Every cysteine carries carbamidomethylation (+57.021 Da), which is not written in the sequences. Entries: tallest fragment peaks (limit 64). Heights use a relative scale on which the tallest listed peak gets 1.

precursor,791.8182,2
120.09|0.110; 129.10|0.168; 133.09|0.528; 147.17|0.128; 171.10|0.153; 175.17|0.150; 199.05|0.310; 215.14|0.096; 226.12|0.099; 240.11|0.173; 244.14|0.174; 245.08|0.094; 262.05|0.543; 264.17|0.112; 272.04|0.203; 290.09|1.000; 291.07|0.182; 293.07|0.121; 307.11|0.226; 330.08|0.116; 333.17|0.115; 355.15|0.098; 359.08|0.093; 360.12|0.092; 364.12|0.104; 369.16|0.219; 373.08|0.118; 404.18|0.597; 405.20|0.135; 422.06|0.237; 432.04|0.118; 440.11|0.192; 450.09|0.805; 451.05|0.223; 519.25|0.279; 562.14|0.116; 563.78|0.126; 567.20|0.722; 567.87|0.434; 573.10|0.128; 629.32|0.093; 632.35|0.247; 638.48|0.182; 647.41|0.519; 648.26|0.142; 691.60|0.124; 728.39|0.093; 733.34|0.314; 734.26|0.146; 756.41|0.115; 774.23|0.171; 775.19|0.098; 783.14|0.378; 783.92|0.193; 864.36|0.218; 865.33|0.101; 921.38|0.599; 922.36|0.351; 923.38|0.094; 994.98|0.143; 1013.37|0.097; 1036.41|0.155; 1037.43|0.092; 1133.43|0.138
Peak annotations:
mz,ion
175.17,y1
333.17,y3
404.18,y4
519.25,y5
632.35,y6
733.34,y7
864.36,y8
921.38,y9
1036.41,y10
1133.43,y11
567.20,y11 2+
647.41,y12 2+
290.09,b2
450.09,b3
272.04,b2-H2O
432.04,b3-H2O
133.09,a1
262.05,a2
422.06,a3
783.14,precursor-H2O 2+
405.20,y4 isotope
451.05,b3 isotope
734.26,y7 isotope
865.33,y8 isotope
922.36,y9 isotope
1037.43,y10 isotope
Proposed sequence: CECPN[Deamidated]GMTLDATGR
Confidence in the match: high, 90%
Runners-up: none found
Monoisotopic mass: 1581.6222 Da; Bonds covered: 11 of 13; From protein: Fibrillin-1 (Fbn1, Q61554); Residues: 937-950; Taxon: Mus musculus; Residues whose order the peaks leave open: C1-E2, T12-G13

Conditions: Biological source: Mus musculus. The sample: material: foetal testis; time: embryonic day 16.5; genotype: Spocd1 HA-tagged (Spocd1HA/+); treatment: benzonase; extract: anti-HA immunoprecipitation. Protein digestion was performed with trypsin. These are HCD spectra acquired on Orbitrap Fusion Lumos. Low-resolution MS/MS; allow 0.5 m/z on fragment masses.